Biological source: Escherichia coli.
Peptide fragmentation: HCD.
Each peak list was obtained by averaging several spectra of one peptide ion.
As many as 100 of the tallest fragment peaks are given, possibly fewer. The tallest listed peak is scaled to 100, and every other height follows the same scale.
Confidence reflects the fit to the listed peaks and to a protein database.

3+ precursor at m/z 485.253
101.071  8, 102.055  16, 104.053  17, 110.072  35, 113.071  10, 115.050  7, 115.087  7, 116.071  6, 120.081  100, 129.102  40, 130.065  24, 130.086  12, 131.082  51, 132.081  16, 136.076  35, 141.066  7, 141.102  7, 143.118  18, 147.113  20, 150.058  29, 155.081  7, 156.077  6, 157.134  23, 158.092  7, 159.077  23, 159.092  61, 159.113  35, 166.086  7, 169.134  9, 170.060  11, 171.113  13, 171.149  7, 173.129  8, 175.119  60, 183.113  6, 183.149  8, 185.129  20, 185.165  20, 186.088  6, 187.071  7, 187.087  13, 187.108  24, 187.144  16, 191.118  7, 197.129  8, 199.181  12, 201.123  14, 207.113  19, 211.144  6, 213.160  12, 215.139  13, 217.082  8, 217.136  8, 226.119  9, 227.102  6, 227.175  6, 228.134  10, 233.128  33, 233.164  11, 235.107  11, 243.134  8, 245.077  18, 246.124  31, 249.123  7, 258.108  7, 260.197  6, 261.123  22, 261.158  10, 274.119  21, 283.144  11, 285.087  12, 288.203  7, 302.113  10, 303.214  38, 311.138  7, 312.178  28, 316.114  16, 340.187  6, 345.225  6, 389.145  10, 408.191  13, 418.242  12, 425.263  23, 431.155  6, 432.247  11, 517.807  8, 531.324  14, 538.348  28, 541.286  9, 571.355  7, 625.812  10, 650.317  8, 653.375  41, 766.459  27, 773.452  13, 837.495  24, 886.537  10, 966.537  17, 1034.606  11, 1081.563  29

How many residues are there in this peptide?
12 residues.

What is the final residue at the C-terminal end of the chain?
R, arginine.

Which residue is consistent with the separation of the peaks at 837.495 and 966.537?
The step is 129.042; glutamate (E) has residue mass 129.043 and matches it.

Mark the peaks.
y1 at 175.119; y2 at 312.178; y3 at 425.263; y4 at 538.348; y5 at 653.375; y6 at 766.459; y7 at 837.495; y8 at 966.537; y9 at 1081.563; y9^2+ at 541.286; b2 at 187.108; y1-NH3 at 158.092; y10-NH3^2+ at 625.812; a2 at 159.113; int. DEA at 316.114; int. SWD at 389.145; int. WDE at 431.155; imm E at 102.055; imm H at 110.072; imm W at 159.092

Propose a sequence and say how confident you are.
VSWDEALDLIHR
ID confidence: near certain

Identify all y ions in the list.
y1, y2, y3, y4, y5, y6, y7, y8 and y9.

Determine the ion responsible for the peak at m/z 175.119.
The peak at m/z 175.119 is the ion y1, which here means the last residue (R), charge 1+.